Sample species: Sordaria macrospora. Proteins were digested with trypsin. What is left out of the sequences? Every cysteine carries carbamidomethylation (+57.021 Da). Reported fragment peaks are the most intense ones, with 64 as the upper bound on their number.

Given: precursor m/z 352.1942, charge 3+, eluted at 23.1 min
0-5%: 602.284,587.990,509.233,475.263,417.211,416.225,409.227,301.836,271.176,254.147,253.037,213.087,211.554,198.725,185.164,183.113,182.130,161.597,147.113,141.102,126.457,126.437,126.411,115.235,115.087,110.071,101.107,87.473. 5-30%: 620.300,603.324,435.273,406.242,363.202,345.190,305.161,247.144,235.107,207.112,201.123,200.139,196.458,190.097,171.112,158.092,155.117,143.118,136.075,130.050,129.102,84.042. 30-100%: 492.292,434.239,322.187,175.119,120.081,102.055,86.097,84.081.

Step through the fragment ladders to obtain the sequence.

Precursor record: m/z 352.1942 | charge 3+ | neutral mass 1053.561 Da.

y series, reading in from the C-terminus, initial value water plus a proton (19.018):
y1 175.119: +156.101 = R
y2 322.187: +147.068 = F
y3 435.273: +113.086 = L/I
y4 492.292: +57.019 = G
The whole peptide (MH+) lies 562.28 above the last y ion, matching a stretch that the mass alone does not identify

b ions read from the N-terminal end; the starting point is a proton (1.007):
b2 200.139: +199.132 = a mass that would fit A + K
b3 363.202: +163.063 = Y
b4 434.239: +71.037 = A
b 620.300: +186.061 = a mass that would fit W, or A + D, or E + G
Final b -> MH+ less water: 416.26 = a stretch that the mass alone does not identify

The complement of y 492.292 lies 129.04 from b 434.239: E

Together the steps give [199.132 Da]YAEGLFR, with each open stretch written as its mass. L = Leu or Ile.

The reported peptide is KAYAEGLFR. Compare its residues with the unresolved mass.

- KA: calculated 199.132, observed 199.132
The peptide's calculated mass is 1053.561 Da.

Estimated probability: 99%
Annotated peaks:
- 84.081: Imm-K-NH3
- 86.097: Imm-L/I
- 101.107: a(1)
- 102.055: Imm-E
- 120.081: Imm-F
- 136.075: Imm-Y
- 143.118: internal GL-CO
- 158.092: y(1)-NH3
- 161.597: y(2)²⁺
- 171.112: internal GL
- 175.119: y(1)
- 182.130: b(2)-H2O
- 183.113: b(2)-NH3
- 200.139: b(2)
- 207.112: internal AY-CO
- 235.107: internal AY
- 305.161: y(2)-NH3
- 322.187: y(2)
- 345.190: b(3)-H2O
- 363.202: b(3)
- 406.242: a(4)
- 416.225: b(4)-H2O
- 417.211: b(4)-NH3
- 434.239: b(4)
- 435.273: y(3)
- 475.263: y(4)-NH3
- 492.292: y(4)
- 603.324: y(5)-H2O
- 620.300: b(6)